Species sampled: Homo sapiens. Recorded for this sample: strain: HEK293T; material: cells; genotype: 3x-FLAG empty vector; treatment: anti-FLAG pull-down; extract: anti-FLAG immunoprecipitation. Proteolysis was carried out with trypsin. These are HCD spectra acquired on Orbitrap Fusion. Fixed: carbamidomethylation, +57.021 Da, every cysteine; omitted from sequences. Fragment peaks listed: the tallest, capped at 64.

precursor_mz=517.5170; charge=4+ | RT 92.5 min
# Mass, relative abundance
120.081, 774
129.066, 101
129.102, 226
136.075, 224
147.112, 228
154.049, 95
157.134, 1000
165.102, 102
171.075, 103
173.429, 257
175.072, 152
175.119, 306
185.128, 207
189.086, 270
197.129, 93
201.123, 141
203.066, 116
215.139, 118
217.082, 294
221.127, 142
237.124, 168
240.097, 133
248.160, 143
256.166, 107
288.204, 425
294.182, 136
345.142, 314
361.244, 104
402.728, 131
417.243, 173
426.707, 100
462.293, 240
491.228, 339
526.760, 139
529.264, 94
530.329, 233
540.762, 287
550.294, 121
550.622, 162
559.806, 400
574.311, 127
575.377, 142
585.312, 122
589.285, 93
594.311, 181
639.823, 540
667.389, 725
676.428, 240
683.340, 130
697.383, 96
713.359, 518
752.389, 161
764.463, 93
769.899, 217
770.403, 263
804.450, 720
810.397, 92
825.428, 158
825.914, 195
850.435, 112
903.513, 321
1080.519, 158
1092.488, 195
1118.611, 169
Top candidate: AISEQLFCSQVHHLEIR
Chance of being right: 99%
Formula: C90H143N27O27S; Cleavages seen: 12 of 16; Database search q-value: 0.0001; Protein match: UDP-N-acetylglucosamine transferase subunit ALG13 (ALG13, Q9NP73); Location: 246-262
Annotated peaks: 157.134 = a2, 120.081 = F immonium, 667.389 = y5, 804.450 = y6, 639.823 = y10++, 713.359 = y11++, 288.204 = y2, 559.806 = y9++, 903.513 = y7, 345.142 = int. SEQ, 175.119 = y1, 217.082 = int. SE, 189.086 = int. SE-CO, 770.403 = y12++ M+1, 530.329 = y4, 769.899 = y12++, 185.128 = b2, 825.914 = b14++, 417.243 = y3, 1118.611 = y9, 825.428 = y13-NH3++, 201.123 = int. IS, 402.728 = y6++, 529.264 = b5